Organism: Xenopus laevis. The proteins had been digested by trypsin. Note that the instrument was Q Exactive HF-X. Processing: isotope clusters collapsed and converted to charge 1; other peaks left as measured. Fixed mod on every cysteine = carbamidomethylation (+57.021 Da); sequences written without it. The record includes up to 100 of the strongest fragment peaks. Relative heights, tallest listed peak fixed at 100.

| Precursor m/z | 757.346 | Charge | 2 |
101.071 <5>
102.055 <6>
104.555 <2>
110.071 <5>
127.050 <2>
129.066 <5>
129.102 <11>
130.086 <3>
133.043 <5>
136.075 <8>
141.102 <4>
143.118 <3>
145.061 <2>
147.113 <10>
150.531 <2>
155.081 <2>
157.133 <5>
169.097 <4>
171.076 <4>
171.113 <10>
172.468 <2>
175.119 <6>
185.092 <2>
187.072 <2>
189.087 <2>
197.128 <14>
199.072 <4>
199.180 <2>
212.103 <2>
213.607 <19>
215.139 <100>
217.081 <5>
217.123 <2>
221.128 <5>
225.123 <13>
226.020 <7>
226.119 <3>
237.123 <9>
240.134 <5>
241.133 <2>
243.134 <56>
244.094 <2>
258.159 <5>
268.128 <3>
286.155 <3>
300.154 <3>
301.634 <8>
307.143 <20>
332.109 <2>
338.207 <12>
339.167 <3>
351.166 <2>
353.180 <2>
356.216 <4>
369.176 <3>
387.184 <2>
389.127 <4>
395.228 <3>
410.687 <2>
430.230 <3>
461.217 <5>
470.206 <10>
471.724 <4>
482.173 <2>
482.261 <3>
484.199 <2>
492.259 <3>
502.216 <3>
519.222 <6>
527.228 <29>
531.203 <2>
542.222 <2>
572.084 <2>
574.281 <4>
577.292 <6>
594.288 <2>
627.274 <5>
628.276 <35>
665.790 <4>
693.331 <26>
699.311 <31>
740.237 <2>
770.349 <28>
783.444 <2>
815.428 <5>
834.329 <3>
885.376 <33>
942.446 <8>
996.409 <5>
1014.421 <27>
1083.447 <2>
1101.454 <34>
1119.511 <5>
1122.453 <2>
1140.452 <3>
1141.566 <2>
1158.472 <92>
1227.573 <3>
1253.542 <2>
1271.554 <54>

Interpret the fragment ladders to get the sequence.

The precursor at m/z 757.346, charge 2+, has a neutral mass of 1512.677 Da.

y ladder from the C-terminus, baseline water + proton = 19.018:
y1 147.113: +128.095 = K
y2 307.143: +160.030 = C(+57.02)
y3 470.206: +163.063 = Y
y4 527.228: +57.022 = G
y5 628.276: +101.048 = T
y6 699.311: +71.035 = A
y7 770.349: +71.038 = A
y8 885.376: +115.027 = D
y9 1014.421: +129.045 = E
y10 1101.454: +87.033 = S
y11 1158.472: +57.018 = G
y12 1271.554: +113.082 = L/I
From the final y ion to the full peptide (MH+): 242.13 = a gap that fits E + L/I, or K + N (order open)

Beginning at a proton (1.007), read the b ions from the N-terminus:
b2 243.134: +242.127 = a gap that fits E + L/I, or K + N (order open)
b3 356.216: +113.082 = L/I

Partial sequence: <gap 242.127>LGSEDAATGYCK. L stands for leucine or isoleucine, which have the same mass.

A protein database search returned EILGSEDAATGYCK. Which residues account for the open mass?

The gap of 242.127 is EI, calculated 242.127.
Calculated mass 1512.677 Da; observed 1512.677 Da.

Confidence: very high, 99%
Fragment annotation: {"a2+": 215.139, "y11+": 1158.472, "b2+": 243.134, "y12+": 1271.554, "y5+": 628.276, "y10+": 1101.454, "y8+": 885.376, "y6+": 699.311, "y4+": 527.228, "y7+": 770.349, "y9+": 1014.421, "y2+": 307.143, "b2-H2O+": 225.123, "b3-H2O+": 338.207, "y1-H2O+": 129.102, "y3+": 470.206, "internal LG": 171.113, "y1+": 147.113, "immonium Y": 136.075, "a1+": 102.055, "immonium C(cam)": 133.043, "y12-H2O++": 627.274, "y9-H2O+": 996.409, "internal SE": 217.081, "internal SE-H2O": 199.072, "internal GSED": 389.127, "b3+": 356.216, "y11-H2O+": 1140.452, "b5-H2O+": 482.261, "y1-NH3+": 130.086, "internal LG-CO": 143.118, "b4-H2O+": 395.228, "internal SE-CO": 189.087, "y10-H2O+": 1083.447, "internal SED": 332.109, "internal GS-H2O": 127.050, "y12-H2O+": 1253.542, "internal DA": 187.072, "y10-H2O++": 542.222, "internal TGYC": 482.173, "internal LGSE": 387.184, "internal GS": 145.061}